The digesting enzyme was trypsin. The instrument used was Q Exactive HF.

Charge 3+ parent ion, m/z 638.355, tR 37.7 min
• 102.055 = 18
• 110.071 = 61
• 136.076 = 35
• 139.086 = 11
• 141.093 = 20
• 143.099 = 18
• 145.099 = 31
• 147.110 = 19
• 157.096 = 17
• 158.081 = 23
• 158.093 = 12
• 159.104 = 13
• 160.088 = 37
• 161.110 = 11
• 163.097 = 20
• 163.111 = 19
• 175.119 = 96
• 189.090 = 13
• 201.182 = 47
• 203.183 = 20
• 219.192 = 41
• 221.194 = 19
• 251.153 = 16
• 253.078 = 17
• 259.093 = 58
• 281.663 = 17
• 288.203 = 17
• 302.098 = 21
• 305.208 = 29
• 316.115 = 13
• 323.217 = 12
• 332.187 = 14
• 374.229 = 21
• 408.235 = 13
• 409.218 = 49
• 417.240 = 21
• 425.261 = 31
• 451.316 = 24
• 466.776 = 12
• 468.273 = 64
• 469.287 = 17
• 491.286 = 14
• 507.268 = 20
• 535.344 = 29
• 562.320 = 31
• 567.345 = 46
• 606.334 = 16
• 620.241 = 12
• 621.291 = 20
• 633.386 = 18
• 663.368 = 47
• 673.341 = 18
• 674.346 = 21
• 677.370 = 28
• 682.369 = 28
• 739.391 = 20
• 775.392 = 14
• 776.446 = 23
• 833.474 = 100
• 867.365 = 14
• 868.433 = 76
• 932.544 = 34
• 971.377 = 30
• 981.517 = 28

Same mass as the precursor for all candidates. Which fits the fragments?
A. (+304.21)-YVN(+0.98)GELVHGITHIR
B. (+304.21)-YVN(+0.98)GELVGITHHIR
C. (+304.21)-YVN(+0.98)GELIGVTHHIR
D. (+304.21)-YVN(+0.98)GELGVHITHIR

B fits best. b and y ions matched in the spectrum: 13 for A, 18 for B, 15 for C and 12 for D.

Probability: 99%
Explained peaks: y7 at 833.474; y1 at 175.119; b5 at 868.433; b1 at 468.273; immonium H at 110.071; internal-GITH at 409.218; y5 at 663.368; b2 at 567.345; immonium Y at 136.076; y8 at 932.544; y3 at 425.261; y4 at 562.320; b6 at 981.517; b3 at 682.369; y6 at 776.446; internal-N(+0.98)GE at 302.098; y7^2 at 417.240; b4 at 739.391; immonium E at 102.055; internal-VG at 157.096; y2 at 288.203; y4^2 at 281.663; y5^2 at 332.187; y3-NH3 at 408.235; y8^2 at 466.776; y1-NH3 at 158.093